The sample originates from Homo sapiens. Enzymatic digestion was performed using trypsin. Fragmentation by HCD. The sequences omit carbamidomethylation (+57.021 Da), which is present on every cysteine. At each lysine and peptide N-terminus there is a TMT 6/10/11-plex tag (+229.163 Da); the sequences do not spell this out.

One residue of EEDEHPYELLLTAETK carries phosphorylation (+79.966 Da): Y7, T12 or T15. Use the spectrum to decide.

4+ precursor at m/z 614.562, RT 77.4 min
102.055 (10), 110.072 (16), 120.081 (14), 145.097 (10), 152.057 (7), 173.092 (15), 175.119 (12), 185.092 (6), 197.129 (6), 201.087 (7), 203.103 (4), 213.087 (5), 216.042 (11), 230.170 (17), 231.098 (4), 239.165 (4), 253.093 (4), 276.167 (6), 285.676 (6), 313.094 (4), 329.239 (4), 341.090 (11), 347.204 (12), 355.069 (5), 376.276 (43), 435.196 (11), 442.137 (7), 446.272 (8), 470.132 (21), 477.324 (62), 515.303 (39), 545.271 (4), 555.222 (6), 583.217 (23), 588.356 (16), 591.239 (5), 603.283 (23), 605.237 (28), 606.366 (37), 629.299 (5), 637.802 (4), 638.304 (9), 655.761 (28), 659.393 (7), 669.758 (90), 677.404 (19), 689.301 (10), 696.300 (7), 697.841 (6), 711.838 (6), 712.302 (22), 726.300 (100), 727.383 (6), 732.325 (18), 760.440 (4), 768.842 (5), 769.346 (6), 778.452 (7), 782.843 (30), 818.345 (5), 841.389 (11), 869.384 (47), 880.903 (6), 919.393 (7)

The observation of b8++ at 669.758, b9++ at 726.300 and b10++ at 782.843 is consistent with Y7 and inconsistent with T12. y2 at 477.324, b8++ at 669.758 and b9++ at 726.300 can be matched with the modification on Y7, but not with it on T15. Modified at Y7: EEDEHPY(+79.97)ELLLTAETK.

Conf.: 99%
Fragment matches: 376.276: y1, 477.324: y2, 239.165: y2++, 606.366: y3, 677.404: y4, 778.452: y5, 446.272: y6++, 603.283: b3, 732.325: b4, 869.384: b5, 435.196: b5++, 605.237: b7++, 669.758: b8++, 726.300: b9++, 782.843: b10++, 588.356: y3-H2O, 659.393: y4-H2O, 760.440: y5-H2O, 880.903: b12-H2O++, 841.389: a5, 145.097: int. TA-CO, 173.092: int. TA, 201.087: int. AE, 203.103: int. ET-CO, 213.087: int. ET-H2O, 231.098: int. ET, 313.094: int. PY(+79.97)-CO, 341.090: int. PY(+79.97), 470.132: int. PY(+79.97)E, 583.217: int. PY(+79.97)EL, 696.300: int. PY(+79.97)ELL, 102.055: imm E, 110.072: imm H, 216.042: imm Y(ph), 230.170: tag ion